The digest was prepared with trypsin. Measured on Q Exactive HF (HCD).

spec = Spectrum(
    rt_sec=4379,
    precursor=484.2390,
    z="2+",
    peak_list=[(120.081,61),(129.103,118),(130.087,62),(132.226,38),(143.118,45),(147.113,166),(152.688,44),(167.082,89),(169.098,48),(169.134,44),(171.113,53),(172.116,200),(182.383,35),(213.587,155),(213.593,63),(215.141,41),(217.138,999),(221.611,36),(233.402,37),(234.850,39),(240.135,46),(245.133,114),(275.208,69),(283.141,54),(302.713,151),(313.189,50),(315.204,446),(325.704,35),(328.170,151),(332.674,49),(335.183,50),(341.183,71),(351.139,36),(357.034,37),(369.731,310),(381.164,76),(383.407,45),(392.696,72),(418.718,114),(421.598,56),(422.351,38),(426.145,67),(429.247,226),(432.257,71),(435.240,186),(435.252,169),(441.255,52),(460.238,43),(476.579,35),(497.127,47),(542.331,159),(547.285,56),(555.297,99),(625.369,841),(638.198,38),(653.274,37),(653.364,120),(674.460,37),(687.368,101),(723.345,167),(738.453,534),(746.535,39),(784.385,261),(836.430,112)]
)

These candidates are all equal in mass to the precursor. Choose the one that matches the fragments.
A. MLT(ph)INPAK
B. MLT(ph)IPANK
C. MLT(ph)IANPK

Choice A (MLT(ph)INPAK).

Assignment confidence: 99%
Assignments: y1-H2O (129.103) | y1-NH3 (130.087) | y1 (147.113) | internal PA (169.098) | a2 (217.138) | b2 (245.133) | internal NPA (283.141) | y6-H3PO4++ (313.189) | y3 (315.204) | b3-H3PO4 (328.170) | y7-H3PO4++ (369.731) | y7++ (418.718) | b3 (426.145) | y4 (429.247) | parent-H3PO4++ (435.252) | b4-H3PO4 (441.255) | y5 (542.331) | b5-H3PO4 (555.297) | y6-H3PO4 (625.369) | b5 (653.274) | y6 (723.345) | y7-H3PO4 (738.453) | y7 (836.430)